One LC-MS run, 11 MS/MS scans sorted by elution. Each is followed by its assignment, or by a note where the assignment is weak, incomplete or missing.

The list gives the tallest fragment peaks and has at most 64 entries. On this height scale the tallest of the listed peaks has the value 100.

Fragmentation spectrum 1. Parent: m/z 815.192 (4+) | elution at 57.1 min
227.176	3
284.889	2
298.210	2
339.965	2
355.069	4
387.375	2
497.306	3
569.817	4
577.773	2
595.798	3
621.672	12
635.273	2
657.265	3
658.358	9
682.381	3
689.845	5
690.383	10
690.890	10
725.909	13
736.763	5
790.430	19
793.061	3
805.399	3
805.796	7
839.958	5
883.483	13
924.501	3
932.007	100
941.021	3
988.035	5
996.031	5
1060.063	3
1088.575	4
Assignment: ILAAQGQLSAQGGAQPSVEAPAAPRPTATQLTR at M+1 (90%)
Modified residues: none | From protein: Mitochondrial glutamate carrier 1 (SLC25A22, Q9H936)
Fragment assignments:
227.176	3	b2
284.889	2	?
298.210	2	b3
339.965	2	?
355.069	4	?
387.375	2	?
497.306	3	b5
569.817	4	?
577.773	2	?
595.798	3	?
621.672	12	y18(3+)
635.273	2	?
657.265	3	?
658.358	9	?
682.381	3	b7
689.845	5	?
690.383	10	y13(2+)
690.890	10	y13(2+) M+1
725.909	13	y14(2+)
736.763	5	?
790.430	19	y7
793.061	3	?
805.399	3	?
805.796	7	?
839.958	5	y16(2+)
883.483	13	y17(2+)
924.501	3	?
932.007	100	y18(2+)
941.021	3	?
988.035	5	?
996.031	5	y19(2+)
1060.063	3	y21(2+)
1088.575	4	y22(2+)

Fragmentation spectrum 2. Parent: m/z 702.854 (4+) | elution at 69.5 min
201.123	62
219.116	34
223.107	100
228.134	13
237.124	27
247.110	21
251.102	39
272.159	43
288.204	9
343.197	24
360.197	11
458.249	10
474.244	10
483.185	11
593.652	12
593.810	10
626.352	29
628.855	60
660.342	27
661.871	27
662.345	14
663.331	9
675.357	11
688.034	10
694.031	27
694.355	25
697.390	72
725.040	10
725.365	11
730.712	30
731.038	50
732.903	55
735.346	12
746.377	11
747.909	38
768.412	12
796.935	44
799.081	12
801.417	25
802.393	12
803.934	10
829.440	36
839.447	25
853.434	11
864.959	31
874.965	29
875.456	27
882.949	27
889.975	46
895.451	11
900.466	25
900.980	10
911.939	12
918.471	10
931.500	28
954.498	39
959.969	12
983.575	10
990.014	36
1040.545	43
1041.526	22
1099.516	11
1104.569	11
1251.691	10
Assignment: SYYSVQTAEWQAHPLYGSRPTLPR at M+1 (90%)
Modified residues: none | From protein: Prenylcysteine oxidase 1-like (PCYOX1L, Q8NBM8)
Fragment assignments:
201.123	62	?
219.116	34	?
223.107	100	a2
228.134	13	?
237.124	27	?
247.110	21	?
251.102	39	b2
272.159	43	?
288.204	9	?
343.197	24	?
360.197	11	?
458.249	10	?
474.244	10	?
483.185	11	b4-H2O
593.652	12	y15(3+)
593.810	10	?
626.352	29	?
628.855	60	y11(2+)
660.342	27	y17(3+)
661.871	27	?
662.345	14	?
663.331	9	?
675.357	11	?
688.034	10	?
694.031	27	y18(3+)
694.355	25	?
697.390	72	y12(2+)
725.040	10	?
725.365	11	?
730.712	30	?
731.038	50	?
732.903	55	y13(2+)
735.346	12	?
746.377	11	?
747.909	38	?
768.412	12	?
796.935	44	y14(2+)
799.081	12	?
801.417	25	?
802.393	12	?
803.934	10	?
829.440	36	?
839.447	25	?
853.434	11	?
864.959	31	?
874.965	29	?
875.456	27	?
882.949	27	?
889.975	46	y15(2+)
895.451	11	?
900.466	25	?
900.980	10	?
911.939	12	?
918.471	10	?
931.500	28	?
954.498	39	y16(2+)
959.969	12	?
983.575	10	?
990.014	36	y17(2+)
1040.545	43	y18(2+)
1041.526	22	?
1099.516	11	?
1104.569	11	y19(2+)
1251.691	10	?

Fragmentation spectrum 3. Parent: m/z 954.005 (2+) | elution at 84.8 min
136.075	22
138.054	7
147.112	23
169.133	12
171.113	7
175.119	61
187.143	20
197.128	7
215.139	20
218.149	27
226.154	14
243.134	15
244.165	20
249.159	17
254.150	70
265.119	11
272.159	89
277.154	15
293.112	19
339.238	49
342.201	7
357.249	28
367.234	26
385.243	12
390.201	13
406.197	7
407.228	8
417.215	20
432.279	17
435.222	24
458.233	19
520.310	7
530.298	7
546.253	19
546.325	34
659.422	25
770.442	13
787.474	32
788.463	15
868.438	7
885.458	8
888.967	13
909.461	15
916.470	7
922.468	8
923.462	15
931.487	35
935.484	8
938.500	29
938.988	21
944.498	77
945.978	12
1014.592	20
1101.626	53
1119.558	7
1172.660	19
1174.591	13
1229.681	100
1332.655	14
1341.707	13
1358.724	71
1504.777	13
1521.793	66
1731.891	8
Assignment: IGTIYEGASNIQLNTIAK at M+1 (90%)
Modified residues: none | From protein: Short/branched chain specific acyl-CoA dehydrogenase, mitochondrial (ACADSB, P45954)
Fragment assignments:
136.075	22	immonium Y
138.054	7	?
147.112	23	y1
169.133	12	?
171.113	7	b2
175.119	61	?
187.143	20	internal-TI-CO
197.128	7	internal-TI-H2O
215.139	20	internal-TI
218.149	27	y2
226.154	14	?
243.134	15	?
244.165	20	a3
249.159	17	internal-IY-CO
254.150	70	b3-H2O
265.119	11	internal-YE-CO
272.159	89	b3
277.154	15	internal-IY
293.112	19	internal-YE
339.238	49	?
342.201	7	?
357.249	28	a4
367.234	26	b4-H2O
385.243	12	b4
390.201	13	?
406.197	7	internal-IYE
407.228	8	?
417.215	20	?
432.279	17	y4
435.222	24	internal-GTIY
458.233	19	?
520.310	7	?
530.298	7	b5-H2O
546.253	19	?
546.325	34	y5
659.422	25	?
770.442	13	y7-NH3
787.474	32	y7
788.463	15	?
868.438	7	?
885.458	8	?
888.967	13	?
909.461	15	?
916.470	7	?
922.468	8	?
923.462	15	?
931.487	35	?
935.484	8	?
938.500	29	?
938.988	21	?
944.498	77	?
945.978	12	?
1014.592	20	y9
1101.626	53	y10
1119.558	7	b11
1172.660	19	y11
1174.591	13	?
1229.681	100	y12
1332.655	14	?
1341.707	13	y13-NH3
1358.724	71	y13
1504.777	13	y14-NH3
1521.793	66	y14
1731.891	8	?

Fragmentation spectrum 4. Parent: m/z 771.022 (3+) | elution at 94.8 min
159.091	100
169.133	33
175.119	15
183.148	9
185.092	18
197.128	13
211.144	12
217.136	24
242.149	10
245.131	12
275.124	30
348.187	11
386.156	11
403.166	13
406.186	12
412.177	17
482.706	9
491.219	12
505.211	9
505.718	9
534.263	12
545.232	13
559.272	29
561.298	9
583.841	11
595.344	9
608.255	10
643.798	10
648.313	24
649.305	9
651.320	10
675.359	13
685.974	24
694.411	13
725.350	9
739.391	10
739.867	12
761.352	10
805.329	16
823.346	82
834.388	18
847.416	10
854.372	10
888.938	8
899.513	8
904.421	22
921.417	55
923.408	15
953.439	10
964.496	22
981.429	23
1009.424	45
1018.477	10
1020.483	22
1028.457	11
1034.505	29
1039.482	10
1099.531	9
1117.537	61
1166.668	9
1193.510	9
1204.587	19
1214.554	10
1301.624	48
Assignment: HHEGFTNWPSPVSWNWNSK at M+1 (90%)
Modified residues: none | From protein: Tissue alpha-L-fucosidase (FUCA1, P04066)
Fragment assignments:
159.091	100	immonium W
169.133	33	internal-PV-CO
175.119	15	?
183.148	9	?
185.092	18	internal-PS
197.128	13	internal-PV
211.144	12	?
217.136	24	?
242.149	10	?
245.131	12	?
275.124	30	b2
348.187	11	y3
386.156	11	b3-H2O
403.166	13	b7-H2O(2+)
406.186	12	?
412.177	17	b7(2+)
482.706	9	?
491.219	12	?
505.211	9	b8(2+)
505.718	9	?
534.263	12	y4
545.232	13	b9-NH3(2+)
559.272	29	y9(2+)
561.298	9	?
583.841	11	?
595.344	9	?
608.255	10	b5
643.798	10	?
648.313	24	y5
649.305	9	?
651.320	10	y11(2+)
675.359	13	?
685.974	24	?
694.411	13	?
725.350	9	?
739.391	10	?
739.867	12	?
761.352	10	?
805.329	16	b7-H2O
823.346	82	b7
834.388	18	y6
847.416	10	?
854.372	10	?
888.938	8	?
899.513	8	?
904.421	22	?
921.417	55	y7
923.408	15	?
953.439	10	?
964.496	22	?
981.429	23	a8
1009.424	45	b8
1018.477	10	?
1020.483	22	y8
1028.457	11	?
1034.505	29	?
1039.482	10	?
1099.531	9	y9-H2O
1117.537	61	y9
1166.668	9	?
1193.510	9	b10
1204.587	19	?
1214.554	10	?
1301.624	48	y11

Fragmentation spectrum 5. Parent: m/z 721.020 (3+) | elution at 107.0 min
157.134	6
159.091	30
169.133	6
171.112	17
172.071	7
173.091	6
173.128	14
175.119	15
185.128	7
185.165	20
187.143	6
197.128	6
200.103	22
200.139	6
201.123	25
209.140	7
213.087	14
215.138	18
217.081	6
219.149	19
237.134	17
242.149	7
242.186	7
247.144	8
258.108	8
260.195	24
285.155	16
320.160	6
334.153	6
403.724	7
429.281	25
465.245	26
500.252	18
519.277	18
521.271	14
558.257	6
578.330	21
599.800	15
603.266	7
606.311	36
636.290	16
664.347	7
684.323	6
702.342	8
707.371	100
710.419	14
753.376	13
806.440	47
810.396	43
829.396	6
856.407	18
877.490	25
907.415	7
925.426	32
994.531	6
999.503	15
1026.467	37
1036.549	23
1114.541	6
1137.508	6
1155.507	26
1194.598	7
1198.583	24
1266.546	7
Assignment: HVDLLEVAQETDGFSGSDLK at M+1 (90%)
Modified residues: none | From protein: Outer mitochondrial transmembrane helix translocase (ATAD1, Q8NBU5)
Fragment assignments:
157.134	6	?
159.091	30	?
169.133	6	?
171.112	17	internal-VA
172.071	7	?
173.091	6	?
173.128	14	?
175.119	15	?
185.128	7	?
185.165	20	?
187.143	6	?
197.128	6	?
200.103	22	internal-AQ
200.139	6	?
201.123	25	?
209.140	7	a2
213.087	14	?
215.138	18	?
217.081	6	internal-TD
219.149	19	?
237.134	17	b2
242.149	7	?
242.186	7	y2-H2O
247.144	8	?
258.108	8	internal-QE
260.195	24	y2
285.155	16	?
320.160	6	?
334.153	6	b3-H2O
403.724	7	b7(2+)
429.281	25	?
465.245	26	b4
500.252	18	?
519.277	18	y5
521.271	14	?
558.257	6	?
578.330	21	b5
599.800	15	?
603.266	7	?
606.311	36	y6
636.290	16	?
664.347	7	?
684.323	6	?
702.342	8	?
707.371	100	b6
710.419	14	?
753.376	13	y7
806.440	47	b7
810.396	43	y8
829.396	6	?
856.407	18	?
877.490	25	?
907.415	7	y9-H2O
925.426	32	y9
994.531	6	?
999.503	15	?
1026.467	37	y10
1036.549	23	?
1114.541	6	?
1137.508	6	y11-H2O
1155.507	26	y11
1194.598	7	?
1198.583	24	?
1266.546	7	y12-NH3

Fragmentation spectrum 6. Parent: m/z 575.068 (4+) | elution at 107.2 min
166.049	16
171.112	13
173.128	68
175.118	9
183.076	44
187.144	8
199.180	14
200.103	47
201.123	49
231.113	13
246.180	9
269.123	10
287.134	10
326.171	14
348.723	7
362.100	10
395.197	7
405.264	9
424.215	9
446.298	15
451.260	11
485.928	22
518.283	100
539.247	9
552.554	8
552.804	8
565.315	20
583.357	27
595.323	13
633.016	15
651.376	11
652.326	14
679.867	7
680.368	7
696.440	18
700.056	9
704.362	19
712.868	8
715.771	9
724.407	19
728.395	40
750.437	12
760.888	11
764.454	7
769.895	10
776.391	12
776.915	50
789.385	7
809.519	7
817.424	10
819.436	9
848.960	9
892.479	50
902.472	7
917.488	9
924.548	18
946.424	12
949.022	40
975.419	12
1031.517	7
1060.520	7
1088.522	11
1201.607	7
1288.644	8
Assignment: AQSLLSTDREASIDILHSIVK at M+1 (90%)
Modified residues: none | From protein: 26S proteasome non-ATPase regulatory subunit 11 (PSMD11, O00231)
Fragment assignments:
166.049	16	?
171.112	13	?
173.128	68	?
175.118	9	?
183.076	44	b2-NH3
187.144	8	?
199.180	14	?
200.103	47	b2
201.123	49	?
231.113	13	?
246.180	9	y2
269.123	10	b3-H2O
287.134	10	b3
326.171	14	?
348.723	7	y6(2+)
362.100	10	?
395.197	7	?
405.264	9	y7(2+)
424.215	9	?
446.298	15	y4
451.260	11	?
485.928	22	?
518.283	100	?
539.247	9	?
552.554	8	?
552.804	8	?
565.315	20	?
583.357	27	y5
595.323	13	y16(3+)
633.016	15	y17(3+)
651.376	11	?
652.326	14	?
679.867	7	?
680.368	7	?
696.440	18	y6
700.056	9	?
704.362	19	?
712.868	8	?
715.771	9	?
724.407	19	?
728.395	40	?
750.437	12	?
760.888	11	?
764.454	7	?
769.895	10	?
776.391	12	?
776.915	50	?
789.385	7	?
809.519	7	y7
817.424	10	?
819.436	9	?
848.960	9	y15(2+)
892.479	50	y16(2+)
902.472	7	?
917.488	9	?
924.548	18	y8
946.424	12	?
949.022	40	y17(2+)
975.419	12	?
1031.517	7	?
1060.520	7	?
1088.522	11	?
1201.607	7	?
1288.644	8	?

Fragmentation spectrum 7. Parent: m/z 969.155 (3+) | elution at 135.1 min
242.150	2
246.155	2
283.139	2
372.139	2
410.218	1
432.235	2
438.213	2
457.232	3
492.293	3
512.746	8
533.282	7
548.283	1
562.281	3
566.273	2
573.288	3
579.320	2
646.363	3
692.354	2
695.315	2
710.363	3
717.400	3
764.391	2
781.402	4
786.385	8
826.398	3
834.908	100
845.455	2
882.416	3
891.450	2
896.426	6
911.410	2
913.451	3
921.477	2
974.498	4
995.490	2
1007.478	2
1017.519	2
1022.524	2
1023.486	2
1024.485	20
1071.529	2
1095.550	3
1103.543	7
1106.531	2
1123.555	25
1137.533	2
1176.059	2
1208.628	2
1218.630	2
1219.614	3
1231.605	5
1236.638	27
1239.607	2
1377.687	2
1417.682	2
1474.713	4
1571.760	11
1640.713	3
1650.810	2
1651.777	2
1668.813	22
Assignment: LQIHSMADQVLPPGWQEEQAITWAR at M+1 (90%)
Modified residues: none | From protein: Diamine oxidase [copper-containing] (AOC1, P19801)
Fragment assignments:
242.150	2	b2
246.155	2	y2
283.139	2	?
372.139	2	?
410.218	1	?
432.235	2	y3
438.213	2	internal-PPGW
457.232	3	?
492.293	3	b4
512.746	8	b9(2+)
533.282	7	y4
548.283	1	?
562.281	3	b10(2+)
566.273	2	internal-PPGWQ
573.288	3	?
579.320	2	b5
646.363	3	y5
692.354	2	b6-H2O
695.315	2	internal-PPGWQE
710.363	3	b6
717.400	3	y6
764.391	2	?
781.402	4	b7
786.385	8	y13(2+)
826.398	3	y14-NH3(2+)
834.908	100	y14(2+)
845.455	2	y7
882.416	3	?
891.450	2	y15(2+)
896.426	6	b8
911.410	2	?
913.451	3	?
921.477	2	?
974.498	4	y8
995.490	2	?
1007.478	2	?
1017.519	2	?
1022.524	2	?
1023.486	2	?
1024.485	20	b9
1071.529	2	?
1095.550	3	?
1103.543	7	y9
1106.531	2	b10-NH3
1123.555	25	b10
1137.533	2	?
1176.059	2	?
1208.628	2	?
1218.630	2	b11-H2O
1219.614	3	b11-NH3
1231.605	5	y10
1236.638	27	b11
1239.607	2	?
1377.687	2	?
1417.682	2	y11
1474.713	4	y12
1571.760	11	y13
1640.713	3	?
1650.810	2	y14-H2O
1651.777	2	y14-NH3
1668.813	22	y14

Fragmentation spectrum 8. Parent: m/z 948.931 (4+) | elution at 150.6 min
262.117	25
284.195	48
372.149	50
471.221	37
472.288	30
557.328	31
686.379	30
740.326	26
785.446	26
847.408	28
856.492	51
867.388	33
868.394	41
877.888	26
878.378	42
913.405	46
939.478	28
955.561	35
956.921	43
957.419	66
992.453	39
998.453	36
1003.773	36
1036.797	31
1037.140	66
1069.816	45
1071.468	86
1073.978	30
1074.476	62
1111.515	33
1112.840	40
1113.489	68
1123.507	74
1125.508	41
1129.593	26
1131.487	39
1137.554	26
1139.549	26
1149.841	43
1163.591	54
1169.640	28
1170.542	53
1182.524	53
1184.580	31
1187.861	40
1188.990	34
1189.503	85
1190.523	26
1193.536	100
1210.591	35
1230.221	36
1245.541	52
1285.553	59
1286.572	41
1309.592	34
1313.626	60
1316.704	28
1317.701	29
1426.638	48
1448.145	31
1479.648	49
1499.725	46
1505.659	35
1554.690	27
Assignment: NVNQEVVDFEKLDDYASAFQGHDVGFC[+57.0215]C[+57.0215]LGTTR at M+1 (55%); else NVN[+0.9840]QEVVDFEKLDDYASAFQGHDVGFC[+57.0215]C[+57.0215]LGTTR (20%); else NVNQ[+0.9840]EVVDFEKLDDYASAFQGHDVGFC[+57.0215]C[+57.0215]LGTTR (10%)
From protein: Protein HTATIP2 (HTATIP2, Q9BUP3)
Fragment assignments (top candidate):
262.117	25	?
284.195	48	?
372.149	50	internal-NQE
471.221	37	internal-VNQE
472.288	30	?
557.328	31	?
686.379	30	?
740.326	26	y13(2+)
785.446	26	?
847.408	28	?
856.492	51	?
867.388	33	y7
868.394	41	y7 M+1
877.888	26	y15(2+)
878.378	42	?
913.405	46	y16(2+)
939.478	28	?
955.561	35	?
956.921	43	y17(2+)
957.419	66	y17(2+) M+1
992.453	39	y18(2+)
998.453	36	?
1003.773	36	y26(3+)
1036.797	31	y27(3+)
1037.140	66	y27(3+) M+1
1069.816	45	y28(3+)
1071.468	86	y9
1073.978	30	y19(2+)
1074.476	62	y19(2+) M+1
1111.515	33	?
1112.840	40	y29(3+)
1113.489	68	?
1123.507	74	?
1125.508	41	?
1129.593	26	?
1131.487	39	y20(2+)
1137.554	26	?
1139.549	26	?
1149.841	43	?
1163.591	54	?
1169.640	28	?
1170.542	53	y10
1182.524	53	?
1184.580	31	?
1187.861	40	?
1188.990	34	y21(2+)
1189.503	85	?
1190.523	26	?
1193.536	100	y31(3+)
1210.591	35	?
1230.221	36	?
1245.541	52	y22(2+)
1285.553	59	y11
1286.572	41	?
1309.592	34	y23(2+)
1313.626	60	?
1316.704	28	?
1317.701	29	?
1426.638	48	?
1448.145	31	?
1479.648	49	y13
1499.725	46	?
1505.659	35	?
1554.690	27	y27(2+)

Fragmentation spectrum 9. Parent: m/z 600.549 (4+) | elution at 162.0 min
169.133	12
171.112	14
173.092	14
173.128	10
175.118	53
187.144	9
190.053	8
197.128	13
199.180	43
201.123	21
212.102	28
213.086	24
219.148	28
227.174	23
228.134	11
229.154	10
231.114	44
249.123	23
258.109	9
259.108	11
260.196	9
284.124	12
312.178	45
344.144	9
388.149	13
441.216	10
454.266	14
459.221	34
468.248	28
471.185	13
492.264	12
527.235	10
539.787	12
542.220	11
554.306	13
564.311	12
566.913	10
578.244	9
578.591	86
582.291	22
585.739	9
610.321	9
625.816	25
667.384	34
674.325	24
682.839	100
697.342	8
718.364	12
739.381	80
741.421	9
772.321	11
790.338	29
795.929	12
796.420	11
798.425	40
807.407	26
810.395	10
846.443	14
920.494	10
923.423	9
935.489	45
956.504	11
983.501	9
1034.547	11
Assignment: EFETAETLLNSEVHMLLEHR at M+1 (90%)
Modified residues: none | From protein: DNA-directed RNA polymerase II subunit RPB4 (POLR2D, O15514)
Fragment assignments:
169.133	12	?
171.112	14	?
173.092	14	internal-TA
173.128	10	?
175.118	53	y1
187.144	9	?
190.053	8	?
197.128	13	?
199.180	43	internal-LL-CO
201.123	21	?
212.102	28	?
213.086	24	?
219.148	28	?
227.174	23	internal-LL
228.134	11	internal-LN
229.154	10	?
231.114	44	?
249.123	23	a2
258.109	9	?
259.108	11	b2-H2O
260.196	9	?
284.124	12	?
312.178	45	y2
344.144	9	?
388.149	13	b3-H2O
441.216	10	y3
454.266	14	?
459.221	34	?
468.248	28	y7(2+)
471.185	13	?
492.264	12	?
527.235	10	?
539.787	12	?
542.220	11	?
554.306	13	y4
564.311	12	?
566.913	10	?
578.244	9	b5
578.591	86	?
582.291	22	?
585.739	9	?
610.321	9	?
625.816	25	y10(2+)
667.384	34	y5
674.325	24	y11-NH3(2+)
682.839	100	y11(2+)
697.342	8	?
718.364	12	?
739.381	80	y12(2+)
741.421	9	?
772.321	11	?
790.338	29	b7-H2O
795.929	12	y13(2+)
796.420	11	?
798.425	40	y6
807.407	26	?
810.395	10	?
846.443	14	y14(2+)
920.494	10	?
923.423	9	?
935.489	45	y7
956.504	11	?
983.501	9	?
1034.547	11	y8

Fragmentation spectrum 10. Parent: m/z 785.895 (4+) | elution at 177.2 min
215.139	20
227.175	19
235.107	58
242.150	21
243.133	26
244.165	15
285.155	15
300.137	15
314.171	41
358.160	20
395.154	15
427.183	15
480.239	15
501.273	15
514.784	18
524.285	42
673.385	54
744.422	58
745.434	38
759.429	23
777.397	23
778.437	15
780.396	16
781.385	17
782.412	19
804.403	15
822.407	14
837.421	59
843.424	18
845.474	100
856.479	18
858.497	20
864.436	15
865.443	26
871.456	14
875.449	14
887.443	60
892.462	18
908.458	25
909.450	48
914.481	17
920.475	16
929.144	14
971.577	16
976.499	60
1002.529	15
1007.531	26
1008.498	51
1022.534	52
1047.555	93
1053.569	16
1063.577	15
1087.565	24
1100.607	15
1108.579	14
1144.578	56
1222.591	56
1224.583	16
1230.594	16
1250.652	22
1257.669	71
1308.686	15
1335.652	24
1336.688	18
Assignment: LEDSLWVSLTDQHVQ[+0.9840]LPMAMTAENLAVK (45%); else LEDSLWVSLTDQ[+0.9840]HVQLPMAMTAENLAVK (35%); else LEDSLWVSLTDQHVQLPMAMTAENLAVK at M+1 (10%)
From protein: 3-ketoacyl-CoA thiolase, mitochondrial (ACAA2, P42765)
Fragment assignments (top candidate):
215.139	20	a2
227.175	19	?
235.107	58	?
242.150	21	?
243.133	26	b2
244.165	15	?
285.155	15	?
300.137	15	internal-PMA
314.171	41	?
358.160	20	b3
395.154	15	?
427.183	15	b4-H2O
480.239	15	y9-NH3(2+)
501.273	15	?
514.784	18	?
524.285	42	y10(2+)
673.385	54	y6
744.422	58	y7
745.434	38	?
759.429	23	?
777.397	23	?
778.437	15	?
780.396	16	?
781.385	17	precursor-H2O(4+)
782.412	19	?
804.403	15	?
822.407	14	?
837.421	59	?
843.424	18	b7
845.474	100	y8
856.479	18	?
858.497	20	?
864.436	15	?
865.443	26	?
871.456	14	?
875.449	14	?
887.443	60	?
892.462	18	?
908.458	25	?
909.450	48	?
914.481	17	?
920.475	16	?
929.144	14	?
971.577	16	?
976.499	60	y9
1002.529	15	?
1007.531	26	?
1008.498	51	?
1022.534	52	?
1047.555	93	y10
1053.569	16	?
1063.577	15	?
1087.565	24	?
1100.607	15	?
1108.579	14	?
1144.578	56	b10
1222.591	56	?
1224.583	16	?
1230.594	16	?
1250.652	22	?
1257.669	71	?
1308.686	15	?
1335.652	24	?
1336.688	18	?

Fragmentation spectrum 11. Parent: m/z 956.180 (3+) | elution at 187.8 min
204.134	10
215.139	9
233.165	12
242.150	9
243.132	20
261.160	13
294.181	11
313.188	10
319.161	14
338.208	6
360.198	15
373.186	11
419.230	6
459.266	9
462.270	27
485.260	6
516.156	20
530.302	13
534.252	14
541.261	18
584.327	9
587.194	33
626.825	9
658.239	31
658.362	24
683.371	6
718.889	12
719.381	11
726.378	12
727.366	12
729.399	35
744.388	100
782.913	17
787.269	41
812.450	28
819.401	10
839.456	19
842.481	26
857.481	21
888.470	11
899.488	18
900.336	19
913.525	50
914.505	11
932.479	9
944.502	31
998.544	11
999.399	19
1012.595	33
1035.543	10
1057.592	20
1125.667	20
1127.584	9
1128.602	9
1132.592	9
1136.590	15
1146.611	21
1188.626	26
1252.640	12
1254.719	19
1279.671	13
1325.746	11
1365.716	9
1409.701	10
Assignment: EIIEVQKDPEALAQLMLSIPLTNDGK at M+1 (90%)
Modified residues: none | From protein: DCC-interacting protein 13-beta (APPL2, Q8NEU8)
Fragment assignments:
204.134	10	y2
215.139	9	a2
233.165	12	?
242.150	9	?
243.132	20	b2
261.160	13	?
294.181	11	?
313.188	10	internal-LAQ
319.161	14	y3
338.208	6	b3-H2O
360.198	15	?
373.186	11	?
419.230	6	?
459.266	9	?
462.270	27	?
485.260	6	b4
516.156	20	?
530.302	13	?
534.252	14	y5
541.261	18	internal-PLTND
584.327	9	b5
587.194	33	?
626.825	9	b11(2+)
658.239	31	?
658.362	24	?
683.371	6	b12(2+)
718.889	12	b13(2+)
719.381	11	?
726.378	12	y7-H2O
727.366	12	y7-NH3
729.399	35	?
744.388	100	y7
782.913	17	b14(2+)
787.269	41	?
812.450	28	?
819.401	10	?
839.456	19	b15(2+)
842.481	26	?
857.481	21	y8
888.470	11	?
899.488	18	?
900.336	19	?
913.525	50	?
914.505	11	?
932.479	9	?
944.502	31	y9
998.544	11	?
999.399	19	?
1012.595	33	?
1035.543	10	b9-NH3
1057.592	20	y10
1125.667	20	?
1127.584	9	?
1128.602	9	?
1132.592	9	y21-H2O(2+)
1136.590	15	?
1146.611	21	?
1188.626	26	y11
1252.640	12	b11
1254.719	19	?
1279.671	13	?
1325.746	11	?
1365.716	9	b12
1409.701	10	?

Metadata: Source species: Homo sapiens. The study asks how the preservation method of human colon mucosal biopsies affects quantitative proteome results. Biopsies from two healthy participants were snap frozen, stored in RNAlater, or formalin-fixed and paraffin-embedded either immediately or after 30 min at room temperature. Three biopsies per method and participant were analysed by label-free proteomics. Digestion was done with trypsin. Peptides were fragmented with HCD.